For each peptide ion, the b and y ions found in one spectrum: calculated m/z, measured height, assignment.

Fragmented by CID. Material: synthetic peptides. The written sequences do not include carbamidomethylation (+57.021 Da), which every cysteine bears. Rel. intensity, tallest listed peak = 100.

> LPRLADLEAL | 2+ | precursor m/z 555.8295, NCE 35
203.139 / 13 <y2>
332.182 / 3 <y3>
333.700 / 1 <b6(2+)>
367.245 / 3 <b3>
390.242 / 4 <b7(2+)>
445.266 / 2 <y4>
454.764 / 25 <b8(2+)>
480.329 / 2 <b4>
490.282 / 100 <b9(2+)>
499.287 / 5 <y9(2+)>
666.393 / 12 <b6>
779.477 / 14 <b7>
908.520 / 41 <b8>
979.557 / 15 <b9>
997.568 / 1 <y9>

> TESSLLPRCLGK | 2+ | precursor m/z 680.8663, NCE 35
204.134 / 1 <y2>
231.098 / 4 <b2>
318.130 / 3 <b3>
422.247 / 2 <y7(2+)>
442.745 / 15 <b8(2+)>
477.249 / 2 <y4>
478.789 / 2 <y8(2+)>
518.246 / 4 <b5>
522.761 / 4 <b9(2+)>
565.821 / 53 <y10(2+)>
607.814 / 2 <b11(2+)>
630.342 / 3 <y11(2+)>
631.330 / 5 <b6>
633.350 / 4 <y5>
730.403 / 100 <y6>
843.487 / 32 <y7>
884.484 / 2 <b8>
956.571 / 7 <y8>
1043.603 / 5 <y9>
1044.514 / 4 <b9>
1130.635 / 11 <y10>
1157.598 / 8 <b10>
1214.620 / 5 <b11>

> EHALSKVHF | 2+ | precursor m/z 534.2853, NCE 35
166.086 / 6 <y1>
267.109 / 6 <b2>
303.145 / 8 <y2>
338.146 / 4 <b3>
401.235 / 2 <y7(2+)>
402.214 / 4 <y3>
451.230 / 100 <b4>
469.764 / 13 <y8(2+)>
617.341 / 6 <y5>
666.357 / 6 <b6>
730.425 / 6 <y6>
765.425 / 4 <b7>
801.462 / 8 <y7>
902.484 / 8 <b8>
938.521 / 9 <y8>

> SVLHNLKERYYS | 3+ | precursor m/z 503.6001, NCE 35
187.108 / 5 <b2>
437.251 / 1 <b4>
536.775 / 4 <y8(2+)>
605.304 / 14 <y9(2+)>
661.846 / 100 <y10(2+)>
664.378 / 1 <b6>
702.375 / 2 <b11(2+)>
711.380 / 1 <y11(2+)>
717.320 / 3 <y5>
1072.542 / 1 <y8>

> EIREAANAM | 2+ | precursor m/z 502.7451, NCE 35
150.058 / 15 <y1>
221.095 / 22 <y2>
243.134 / 3 <b2>
264.642 / 3 <b4(2+)>
300.161 / 2 <b5(2+)>
335.138 / 8 <y3>
335.680 / 2 <b6(2+)>
381.682 / 2 <y7(2+)>
392.701 / 13 <b7(2+)>
399.235 / 7 <b3>
406.175 / 21 <y4>
428.220 / 100 <b8(2+)>
438.224 / 35 <y8(2+)>
477.213 / 2 <y5>
528.278 / 3 <b4>
599.315 / 9 <b5>
606.255 / 5 <y6>
670.352 / 17 <b6>
762.356 / 6 <y7>
784.395 / 29 <b7>
855.432 / 47 <b8>

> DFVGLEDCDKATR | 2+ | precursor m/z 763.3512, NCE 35
263.103 / 11 <b2>
276.167 / 7 <y2>
347.204 / 17 <y3>
362.171 / 6 <b3>
375.682 / 6 <y6(2+)>
419.193 / 17 <b4>
433.195 / 9 <y7(2+)>
475.299 / 31 <y4>
497.717 / 7 <y8(2+)>
532.277 / 11 <b5>
554.259 / 13 <y9(2+)>
582.769 / 87 <y10(2+)>
590.326 / 11 <y5>
625.772 / 6 <b11(2+)>
632.304 / 83 <y11(2+)>
661.319 / 11 <b6>
676.295 / 6 <b12(2+)>
705.838 / 100 <y12(2+)>
750.356 / 24 <y6>
776.346 / 4 <b7>
865.383 / 54 <y7>
936.377 / 4 <b8>
994.426 / 63 <y8>
1051.404 / 13 <b9>
1107.510 / 17 <y9>
1164.531 / 57 <y10>
1179.499 / 4 <b10>
1250.536 / 6 <b11>
1263.600 / 6 <y11>
1351.583 / 20 <b12>

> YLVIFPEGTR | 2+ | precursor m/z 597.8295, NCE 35
276.167 / 1 <y2>
277.155 / 49 <b2>
333.188 / 2 <y3>
353.680 / 3 <y6(2+)>
376.223 / 50 <b3>
459.756 / 12 <y8(2+)>
462.231 / 6 <y4>
489.307 / 29 <b4>
516.298 / 2 <y9(2+)>
559.283 / 70 <y5>
636.376 / 26 <b5>
706.352 / 100 <y6>
733.428 / 1 <b6>
819.436 / 71 <y7>
918.504 / 50 <y8>
919.492 / 18 <b8>

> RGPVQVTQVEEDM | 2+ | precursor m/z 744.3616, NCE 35
265.085 / 6 <y2>
394.128 / 5 <y3>
410.251 / 7 <b4>
433.746 / 2 <b8(2+)>
483.280 / 11 <b9(2+)>
523.170 / 10 <y4>
538.310 / 11 <b5>
547.801 / 25 <b10(2+)>
612.323 / 39 <b11(2+)>
622.239 / 15 <y5>
637.378 / 31 <b6>
669.836 / 100 <b12(2+)>
738.426 / 2 <b7>
851.345 / 15 <y7>
866.484 / 35 <b8>
950.414 / 4 <y8>
965.553 / 65 <b9>
1078.472 / 6 <y9>
1094.595 / 28 <b10>
1223.638 / 17 <b11>
1338.665 / 2 <b12>

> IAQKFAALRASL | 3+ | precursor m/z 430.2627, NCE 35
132.102 / 2 <y1>
185.128 / 11 <b2>
219.134 / 2 <y2>
280.182 / 5 <y5(2+)>
313.187 / 2 <b3>
315.700 / 4 <y6(2+)>
330.197 / 4 <b6(2+)>
351.219 / 2 <y7(2+)>
365.716 / 4 <b7(2+)>
422.258 / 4 <b8(2+)>
446.272 / 7 <y4>
488.801 / 6 <y9(2+)>
500.309 / 4 <b9(2+)>
535.827 / 6 <b10(2+)>
552.830 / 52 <y10(2+)>
559.356 / 19 <y5>
579.343 / 32 <b11(2+)>
588.350 / 100 <b5>
630.393 / 11 <y6>
659.388 / 4 <b6>
701.430 / 3 <y7>
730.425 / 4 <b7>
848.499 / 2 <y8>